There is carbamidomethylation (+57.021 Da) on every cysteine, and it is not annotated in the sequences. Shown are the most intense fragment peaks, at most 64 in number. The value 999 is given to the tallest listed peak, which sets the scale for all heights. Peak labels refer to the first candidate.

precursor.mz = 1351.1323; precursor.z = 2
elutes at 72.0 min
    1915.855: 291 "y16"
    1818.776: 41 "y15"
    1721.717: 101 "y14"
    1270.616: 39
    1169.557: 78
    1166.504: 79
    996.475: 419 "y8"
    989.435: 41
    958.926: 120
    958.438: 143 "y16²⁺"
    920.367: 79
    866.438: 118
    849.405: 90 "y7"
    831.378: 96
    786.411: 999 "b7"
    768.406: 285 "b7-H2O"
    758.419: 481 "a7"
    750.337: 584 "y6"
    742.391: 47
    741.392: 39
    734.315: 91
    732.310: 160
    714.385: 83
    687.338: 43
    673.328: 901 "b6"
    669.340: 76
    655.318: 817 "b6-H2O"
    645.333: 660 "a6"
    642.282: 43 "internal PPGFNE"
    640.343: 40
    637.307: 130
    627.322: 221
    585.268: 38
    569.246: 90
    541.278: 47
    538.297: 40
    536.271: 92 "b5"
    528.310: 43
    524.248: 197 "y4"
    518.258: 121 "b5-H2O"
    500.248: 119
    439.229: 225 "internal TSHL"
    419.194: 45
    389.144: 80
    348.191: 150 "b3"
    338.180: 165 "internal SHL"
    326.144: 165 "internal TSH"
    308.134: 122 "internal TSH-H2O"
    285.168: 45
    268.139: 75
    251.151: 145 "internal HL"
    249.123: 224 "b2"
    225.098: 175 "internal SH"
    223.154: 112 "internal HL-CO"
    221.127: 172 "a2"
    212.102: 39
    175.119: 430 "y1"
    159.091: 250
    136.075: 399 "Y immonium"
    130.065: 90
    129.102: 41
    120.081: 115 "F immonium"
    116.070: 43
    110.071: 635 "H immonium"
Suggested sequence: TFVTSHLPPGFNEYDFVPESFDR
Confidence: 0.99
Lower-ranked matches: none in contention
PTMs: none
Mass error: +0.2 ppm
Intensity explained: 78%

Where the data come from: The protease used was trypsin. Instrument = Q Exactive; fragmentation = HCD.